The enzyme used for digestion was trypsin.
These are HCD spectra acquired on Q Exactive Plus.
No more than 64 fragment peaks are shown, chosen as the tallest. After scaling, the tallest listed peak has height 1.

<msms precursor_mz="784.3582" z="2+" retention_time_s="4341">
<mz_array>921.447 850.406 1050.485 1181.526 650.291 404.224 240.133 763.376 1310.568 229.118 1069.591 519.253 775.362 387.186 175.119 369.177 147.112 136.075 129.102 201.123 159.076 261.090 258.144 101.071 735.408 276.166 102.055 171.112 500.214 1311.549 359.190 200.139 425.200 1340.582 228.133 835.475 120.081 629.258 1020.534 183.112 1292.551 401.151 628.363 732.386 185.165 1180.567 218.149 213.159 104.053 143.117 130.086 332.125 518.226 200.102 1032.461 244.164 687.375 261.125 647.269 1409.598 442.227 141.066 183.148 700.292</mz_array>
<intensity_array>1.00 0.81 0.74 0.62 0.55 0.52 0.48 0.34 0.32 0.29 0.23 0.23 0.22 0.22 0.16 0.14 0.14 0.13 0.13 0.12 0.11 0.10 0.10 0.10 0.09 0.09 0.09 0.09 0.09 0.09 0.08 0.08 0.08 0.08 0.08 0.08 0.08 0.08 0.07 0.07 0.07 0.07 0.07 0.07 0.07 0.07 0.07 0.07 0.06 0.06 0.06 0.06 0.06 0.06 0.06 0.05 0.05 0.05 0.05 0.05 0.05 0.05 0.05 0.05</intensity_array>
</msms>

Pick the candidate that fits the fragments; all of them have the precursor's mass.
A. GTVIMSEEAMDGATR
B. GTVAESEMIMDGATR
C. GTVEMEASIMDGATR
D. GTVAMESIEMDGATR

GTVEMEASIMDGATR (C). Matched b and y ions stand at 9 for A, 10 for B, 17 for C and 9 for D.

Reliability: 99%
Matched peaks:
102.055	imm E
104.053	imm M
141.066	b_2-H2O+
159.076	b_2+
175.119	y_1+
183.112	TV-H2O internal
201.123	TV internal
229.118	VE internal
240.133	b_3-H2O+
258.144	b_3+
261.090	EM internal
276.166	y_2+
332.125	MEA internal
359.190	a_4+
369.177	b_4-H2O+
387.186	b_4+
404.224	y_4+
500.214	b_5-H2O+
518.226	b_5+
519.253	y_5+
629.258	b_6-H2O+
647.269	b_6+
650.291	y_6+
700.292	b_7-H2O+
763.376	y_7+
850.406	y_8+
921.447	y_9+
1050.485	y_10+
1181.526	y_11+
1292.551	b_13+
1310.568	y_12+